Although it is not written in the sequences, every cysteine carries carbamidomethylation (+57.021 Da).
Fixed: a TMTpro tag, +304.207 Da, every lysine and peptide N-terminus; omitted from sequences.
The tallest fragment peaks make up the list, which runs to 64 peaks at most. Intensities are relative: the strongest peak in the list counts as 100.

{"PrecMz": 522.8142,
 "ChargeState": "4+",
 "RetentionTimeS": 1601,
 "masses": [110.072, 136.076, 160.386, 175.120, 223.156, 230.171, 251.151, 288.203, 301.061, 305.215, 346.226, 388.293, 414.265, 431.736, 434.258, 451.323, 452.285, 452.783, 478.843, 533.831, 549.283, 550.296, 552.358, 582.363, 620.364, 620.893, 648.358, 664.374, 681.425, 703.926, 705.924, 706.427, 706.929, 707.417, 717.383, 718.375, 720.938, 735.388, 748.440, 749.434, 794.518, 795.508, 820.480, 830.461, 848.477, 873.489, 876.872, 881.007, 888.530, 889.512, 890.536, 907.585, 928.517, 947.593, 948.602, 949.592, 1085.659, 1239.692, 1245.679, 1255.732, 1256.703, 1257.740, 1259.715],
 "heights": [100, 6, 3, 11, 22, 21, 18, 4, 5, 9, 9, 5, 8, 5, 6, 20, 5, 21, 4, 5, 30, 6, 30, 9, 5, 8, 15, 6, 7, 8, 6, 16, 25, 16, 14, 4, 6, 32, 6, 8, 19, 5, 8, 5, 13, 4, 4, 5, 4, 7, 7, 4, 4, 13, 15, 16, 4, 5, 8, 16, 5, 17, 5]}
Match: EDVSLHGYKK
Match probability: 99%
Elemental formula: C76[13C]21H157N17[15N]6O26
Error: +3.8 ppm
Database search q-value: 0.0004
Protein: Twinfilin-1 (Twf1, Q91YR1)
Observed mass: 2087.228 Da
Residues whose order the peaks leave open: G7-K9
What each peak is:
110.072  imm. H
136.076  imm. Y
223.156  internal LH-CO
251.151  internal LH
305.215  whole tag
414.265  y5^3
434.258  b1
451.323  y1
549.283  b2
552.358  y4^2
620.364  a3
620.893  y5^2
648.358  b3
717.383  b4-H2O
720.938  y7^2
735.388  b4
820.480  a5
830.461  b5-H2O
848.477  b5

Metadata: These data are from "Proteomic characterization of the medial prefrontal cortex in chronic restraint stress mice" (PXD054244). Sample: Mus musculus. The sample: material: medial prefrontal cortex. The enzyme used for digestion was trypsin. Data were collected on Orbitrap Fusion Lumos.